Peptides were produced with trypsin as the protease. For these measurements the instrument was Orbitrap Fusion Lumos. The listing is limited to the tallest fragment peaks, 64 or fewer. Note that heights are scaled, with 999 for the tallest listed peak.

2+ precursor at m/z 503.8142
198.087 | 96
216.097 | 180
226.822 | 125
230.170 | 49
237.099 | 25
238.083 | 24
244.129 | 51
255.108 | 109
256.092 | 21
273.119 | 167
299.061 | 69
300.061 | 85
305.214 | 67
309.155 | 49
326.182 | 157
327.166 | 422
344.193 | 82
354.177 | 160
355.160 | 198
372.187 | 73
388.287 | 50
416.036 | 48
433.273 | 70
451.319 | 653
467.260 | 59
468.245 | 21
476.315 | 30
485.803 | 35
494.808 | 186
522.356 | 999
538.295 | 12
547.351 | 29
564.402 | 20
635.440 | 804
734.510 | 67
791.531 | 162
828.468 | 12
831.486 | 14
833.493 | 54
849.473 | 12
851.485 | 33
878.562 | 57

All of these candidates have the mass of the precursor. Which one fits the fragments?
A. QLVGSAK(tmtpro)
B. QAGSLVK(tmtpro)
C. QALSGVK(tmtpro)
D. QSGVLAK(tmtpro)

The answer is D.

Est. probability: 0.99
Matched peaks: y(2) = 522.356, y(3) = 635.440, y(1) = 451.319, b(4)-NH3 = 355.160, prec-H2O++ = 494.808, b(2) = 216.097, b(3) = 273.119, y(5) = 791.531, b(4)-H2O = 354.177, b(3)-H2O = 255.108, b(2)-H2O = 198.087, a(4) = 344.193, b(4) = 372.187, y(4) = 734.510, whole tag = 305.214, b(5)-H2O = 467.260, y(6) = 878.562, internal SGV = 244.129, b(5)-NH3 = 468.245, b(3)-NH3 = 256.092, b(6)-H2O = 538.295